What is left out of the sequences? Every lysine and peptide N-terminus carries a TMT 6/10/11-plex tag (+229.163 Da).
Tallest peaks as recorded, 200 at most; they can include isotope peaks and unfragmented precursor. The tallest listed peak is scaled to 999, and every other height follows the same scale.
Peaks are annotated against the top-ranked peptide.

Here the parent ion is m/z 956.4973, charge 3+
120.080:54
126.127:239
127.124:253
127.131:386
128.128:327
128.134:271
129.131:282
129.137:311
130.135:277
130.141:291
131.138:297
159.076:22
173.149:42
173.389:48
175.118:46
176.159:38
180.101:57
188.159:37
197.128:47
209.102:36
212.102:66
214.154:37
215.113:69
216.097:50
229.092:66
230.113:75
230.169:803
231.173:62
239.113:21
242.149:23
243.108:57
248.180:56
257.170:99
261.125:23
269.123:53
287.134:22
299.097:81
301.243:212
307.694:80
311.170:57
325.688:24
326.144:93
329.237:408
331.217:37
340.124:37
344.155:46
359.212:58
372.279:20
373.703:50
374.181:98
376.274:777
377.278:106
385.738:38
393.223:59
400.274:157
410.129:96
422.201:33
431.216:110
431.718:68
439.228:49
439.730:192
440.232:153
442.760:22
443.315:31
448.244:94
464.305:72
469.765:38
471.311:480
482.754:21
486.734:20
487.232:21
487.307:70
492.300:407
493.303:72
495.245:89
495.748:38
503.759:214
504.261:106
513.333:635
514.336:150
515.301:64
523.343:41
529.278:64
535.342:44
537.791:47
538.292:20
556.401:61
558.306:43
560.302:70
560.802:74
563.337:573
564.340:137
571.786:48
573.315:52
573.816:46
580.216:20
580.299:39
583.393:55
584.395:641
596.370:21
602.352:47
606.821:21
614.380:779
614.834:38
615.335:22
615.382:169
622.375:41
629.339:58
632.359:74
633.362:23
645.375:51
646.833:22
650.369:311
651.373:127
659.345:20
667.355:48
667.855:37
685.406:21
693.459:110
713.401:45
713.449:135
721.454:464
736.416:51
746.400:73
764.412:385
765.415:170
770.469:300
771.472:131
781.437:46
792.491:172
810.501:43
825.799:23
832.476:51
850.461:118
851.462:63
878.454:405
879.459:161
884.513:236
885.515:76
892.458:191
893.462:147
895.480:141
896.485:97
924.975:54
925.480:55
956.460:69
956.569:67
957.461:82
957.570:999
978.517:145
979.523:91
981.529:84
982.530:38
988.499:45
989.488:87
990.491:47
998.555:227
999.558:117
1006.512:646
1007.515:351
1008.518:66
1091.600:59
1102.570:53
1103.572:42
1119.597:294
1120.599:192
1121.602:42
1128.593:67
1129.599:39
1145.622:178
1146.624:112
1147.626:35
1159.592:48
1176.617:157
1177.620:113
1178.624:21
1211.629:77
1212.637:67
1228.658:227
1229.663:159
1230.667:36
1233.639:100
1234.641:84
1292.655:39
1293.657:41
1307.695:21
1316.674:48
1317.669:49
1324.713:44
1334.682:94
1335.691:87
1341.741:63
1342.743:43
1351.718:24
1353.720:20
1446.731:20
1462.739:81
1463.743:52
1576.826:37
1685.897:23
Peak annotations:
120.080	Imm-F
126.127	reporter ion
127.124	reporter ion
127.131	reporter ion
128.128	reporter ion
128.134	reporter ion
129.131	reporter ion
129.137	reporter ion
130.135	reporter ion
130.141	reporter ion
131.138	reporter ion
159.076	int. AS
212.102	int. TQ-H2O
214.154	int. QL-CO
215.113	int. NQ-CO
216.097	int. GGT
229.092	int. NN
230.113	int. TQ
230.169	cleaved tag
231.173	cleaved tag M+1
239.113	int. TH
242.149	int. QL
243.108	int. NQ
257.170	y2²⁺
261.125	int. IM(ox)
269.123	int. GTQ-H2O
287.134	int. GTQ
301.243	a1
307.694	y3²⁺
329.237	b1
344.155	int. GGTQ
376.274	y1
377.278	y1 M+1
385.738	y5²⁺
442.760	y6²⁺
464.305	a2
492.300	b2
493.303	b2 M+1
513.333	y2
514.336	y2 M+1
535.342	a3
563.337	b3
564.340	b3 M+1
573.315	y8²⁺
573.816	y8²⁺ M+1
596.370	y3-H2O
614.380	y3
614.834	y9-CH4SO²⁺
615.335	y9-CH4SO²⁺ M+1
615.382	y3 M+1
622.375	a4
632.359	b4-H2O
633.362	b4-H2O M+1
646.833	y9²⁺
650.369	b4
651.373	b4 M+1
713.449	y4
736.416	a5
746.400	b5-H2O
764.412	b5
765.415	b5 M+1
770.469	y5
771.472	y5 M+1
850.461	a6
851.462	a6 M+1
878.454	b6
879.459	b6 M+1
884.513	y6
885.515	y6 M+1
978.517	a7
979.523	a7 M+1
981.529	y7-NH3
982.530	y7-NH3 M+1
988.499	b7-H2O
989.488	b7-NH3
990.491	b7-NH3 M+1
998.555	y7
999.558	y7 M+1
1006.512	b7
1007.515	b7 M+1
1008.518	b7 M+2
1091.600	a8
1102.570	b8-NH3
1103.572	b8-NH3 M+1
1119.597	b8
1120.599	b8 M+1
1121.602	b8 M+2
1128.593	y8-NH3
1129.599	y8-NH3 M+1
1145.622	y8
1146.624	y8 M+1
1147.626	y8 M+2
1159.592	b9-NH3
1176.617	b9
1177.620	b9 M+1
1178.624	b9 M+2
1228.658	y9-CH4SO
1229.663	y9-CH4SO M+1
1230.667	y9-CH4SO M+2
1233.639	b10
1234.641	b10 M+1
1292.655	y9
1293.657	y9 M+1
1316.674	b11-H2O
1317.669	b11-NH3
1334.682	b11
1335.691	b11 M+1
1341.741	y10-CH4SO
1342.743	y10-CH4SO M+1
1462.739	b12
1463.743	b12 M+1
Leading candidate: VYASNNQLGGTQIM(ox)FNNGVTHK
How sure: 99%
Mods: oxidation on M14
Calculated mass: 2866.4802 Da
Precursor mass error: -3.5 ppm
Intensity explained: 68%
Bonds covered: 21 of 21
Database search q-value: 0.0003

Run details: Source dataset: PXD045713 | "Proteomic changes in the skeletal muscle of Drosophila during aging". Organism(s): Drosophila melanogaster. Sample details: run type: fraction series; strain: w1118; material: thorax (skeletal muscle), male; mixed conditions: age 1 week and 8 weeks; fraction: 4. Digestion: trypsin. Fragmentation: HCD; instrument: Orbitrap Fusion.